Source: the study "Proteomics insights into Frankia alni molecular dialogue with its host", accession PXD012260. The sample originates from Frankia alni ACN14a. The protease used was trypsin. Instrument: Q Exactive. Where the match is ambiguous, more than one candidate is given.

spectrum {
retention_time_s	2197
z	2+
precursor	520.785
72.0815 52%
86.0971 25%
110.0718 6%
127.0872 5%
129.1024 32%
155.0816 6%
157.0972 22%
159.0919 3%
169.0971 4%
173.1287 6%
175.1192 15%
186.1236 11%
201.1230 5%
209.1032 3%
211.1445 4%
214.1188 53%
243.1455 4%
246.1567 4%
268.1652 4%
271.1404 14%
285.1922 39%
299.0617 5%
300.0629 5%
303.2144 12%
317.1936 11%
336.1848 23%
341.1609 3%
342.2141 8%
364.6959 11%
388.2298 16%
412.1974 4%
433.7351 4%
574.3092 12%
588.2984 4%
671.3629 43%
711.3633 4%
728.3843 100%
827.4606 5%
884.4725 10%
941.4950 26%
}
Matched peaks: 175.12 = y1 +R | 246.16 = y2 +A | 317.19 = y3 +A | 388.23 = y4 +A | 574.31 = y5 +W | 671.36 = y6 +P | 336.18 = y6^2 | 728.38 = y7 +G | 364.70 = y7^2 | 827.46 = y8 +V | 884.47 = y9 +G | 941.50 = y10 +G | 157.10 = b2 +VG | 214.12 = b3 +G | 711.36 = y7-NH3 | 129.10 = a2 | 186.12 = a3 | 127.09 = internal GP-CO | 155.08 = internal GP | 271.14 = internal GGVG | 341.16 = internal GPW | 412.20 = internal GPWA | 72.08 = imm. V | 159.09 = imm. W
Rank 1: VGGVGPWAAAR (prob. 99%)
Mods: none; Matched intensity: 78%; Source protein: Oxidoreductase (FRAAL5356, Q0REW5); Neutral mass: 1039.555 Da